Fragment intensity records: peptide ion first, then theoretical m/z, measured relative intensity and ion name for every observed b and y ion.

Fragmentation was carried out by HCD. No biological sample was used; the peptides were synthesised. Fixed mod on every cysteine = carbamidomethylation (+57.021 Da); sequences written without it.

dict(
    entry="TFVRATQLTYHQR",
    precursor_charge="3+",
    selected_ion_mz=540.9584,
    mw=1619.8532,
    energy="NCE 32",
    mz=[175.119,220.622,249.123,303.178,402.722,409.219,440.236,509.788,603.300,676.378,686.876,704.347,760.410,804.436,817.432,917.520],
    intensity=[100,19,30,28,16,11,51,10,64,24,55,74,31,58,21,20],
    ion=["y1+","y3++","b2+","y2+","b7++","y6++","y3+","b9++","y4+","b6+","y11++","y5+","y12++","b7+","y6+","b8+"]
)

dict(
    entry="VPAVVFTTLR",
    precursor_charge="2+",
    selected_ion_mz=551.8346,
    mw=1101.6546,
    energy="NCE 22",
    mz=[175.119,197.128,268.166,288.203,367.234,368.721,389.251,453.774,466.302,490.298,502.300,613.371,637.367,714.419,736.435,835.504,906.541,1003.594],
    intensity=[1,10,13,1,21,1,2,1,10,6,100,3,22,1,33,11,23,5],
    ion=["y1+","b2+","b3+","y2+","b4+","y6++","y3+","y8++","b5+","y4+","y9++","b6+","y5+","b7+","y6+","y7+","y8+","y9+"]
)

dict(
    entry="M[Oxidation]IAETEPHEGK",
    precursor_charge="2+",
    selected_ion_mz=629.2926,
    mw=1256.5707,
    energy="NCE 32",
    mz=[147.113,204.134,261.127,332.164,333.177,461.206,463.714,470.236,499.233,562.254,567.289,691.297,696.331,797.379,925.408,926.421,997.458,1054.451,1110.543],
    intensity=[2,11,37,35,13,6,1,8,2,2,66,1,8,30,2,37,100,2,5],
    ion=["y1+","y2+","b2+","b3+","y3+","b4+","y8++","y4+","y9++","b5+","y5+","b6+","y6+","y7+","b8+","y8+","y9+","b9+","y10+"]
)

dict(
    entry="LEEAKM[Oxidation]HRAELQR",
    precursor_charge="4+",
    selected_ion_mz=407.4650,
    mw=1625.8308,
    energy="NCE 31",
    mz=[175.119,243.134,419.228,455.254,462.242,505.256,528.772,592.819,616.341,628.338,692.859],
    intensity=[27,30,38,71,54,100,60,36,23,54,13],
    ion=["y1+","b2+","y10+++","y7++","y11+++","y12+++","y8++","y9++","y5+","y10++","y11++"]
)

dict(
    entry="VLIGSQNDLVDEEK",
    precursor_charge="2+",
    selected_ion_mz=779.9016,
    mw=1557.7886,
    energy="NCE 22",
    mz=[147.113,213.160,276.155,326.244,383.265,405.198,470.297,520.225,545.257,588.773,598.356,617.283,619.293,673.825,712.399,730.367,732.377,827.426,847.404,940.510,961.447,1039.578,1089.506,1154.605,1176.538,1233.559,1283.648,1346.643,1412.690],
    intensity=[2,32,4,9,4,4,2,14,1,2,3,3,5,100,1,13,3,3,4,2,9,5,6,2,11,48,2,17,1],
    ion=["y1+","b2+","y2+","b3+","b4+","y3+","b5+","y4+","y9++","y10++","b6+","y11++","y5+","y12++","b7+","y13++","y6+","b8+","y7+","b9+","y8+","b10+","y9+","b11+","y10+","y11+","b12+","y12+","b13+"]
)

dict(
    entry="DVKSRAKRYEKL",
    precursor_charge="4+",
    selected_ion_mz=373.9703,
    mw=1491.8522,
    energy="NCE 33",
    mz=[132.102,215.103,260.197,384.228,389.239,426.926,454.272,454.593,459.949,471.286,575.838,617.339,639.886],
    intensity=[43,2,17,30,8,100,18,20,45,4,16,4,8],
    ion=["y1+","b2+","y2+","y9+++","y3+","y10+++","y7++","b11+++","y11+++","b8++","y9++","b10++","y10++"]
)

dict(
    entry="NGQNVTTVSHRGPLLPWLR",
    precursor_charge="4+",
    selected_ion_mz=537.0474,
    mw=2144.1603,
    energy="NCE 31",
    mz=[172.072,175.119,286.171,288.203,300.130,342.713,414.173,477.617,511.300,513.242,544.983,571.335,616.020,622.872,626.313,666.388,677.713,684.419,715.923,731.381,766.446,816.970,866.504,923.526,951.577],
    intensity=[20,21,49,13,12,2,7,3,6,7,22,100,7,21,2,92,6,3,51,9,70,93,13,14,7],
    ion=["b2+","y1+","y4++","y2+","b3+","y5++","b4+","y12+++","y13+++","b5+","y14+++","y4+","y16+++","y10++","b12++","y11++","y18+++","y5+","y12++","b14++","y13++","y14++","y15++","y16++","y8+"]
)

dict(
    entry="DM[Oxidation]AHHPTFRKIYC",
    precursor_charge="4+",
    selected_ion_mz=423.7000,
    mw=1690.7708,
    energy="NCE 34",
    mz=[179.048,247.135,263.070,304.616,334.107,342.112,362.192,407.878,443.734,450.896,453.564,471.166,477.243,494.258,505.250,526.255,542.784,583.291,608.225,611.313,619.298,675.840,679.843,739.392,886.460,987.508,1084.561],
    intensity=[100,5,9,3,2,17,35,10,3,1,26,8,23,16,5,3,59,1,3,20,1,1,1,1,3,4,4],
    ion=["y1+","y5+++","b2+","b5++","b3+","y2+","y8+++","y9+++","y6++","b11+++","y10+++","b4+","y11+++","y7++","b12+++","y12+++","y8++","y4+","b5+","y9++","b10++","b11++","y10++","y5+","y6+","y7+","y8+"]
)

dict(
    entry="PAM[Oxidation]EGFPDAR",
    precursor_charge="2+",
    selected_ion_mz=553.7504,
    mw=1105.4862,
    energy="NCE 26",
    mz=[169.097,175.119,246.156,316.133,445.175,458.236,469.705,505.224,605.304,649.265,662.326,791.368,861.345,938.404,1009.441],
    intensity=[31,11,100,23,17,40,22,12,11,19,30,30,27,25,15],
    ion=["b2+","y1+","y2+","b3+","b4+","y4+","y8++","y9++","y5+","b6+","y6+","y7+","b8+","y8+","y9+"]
)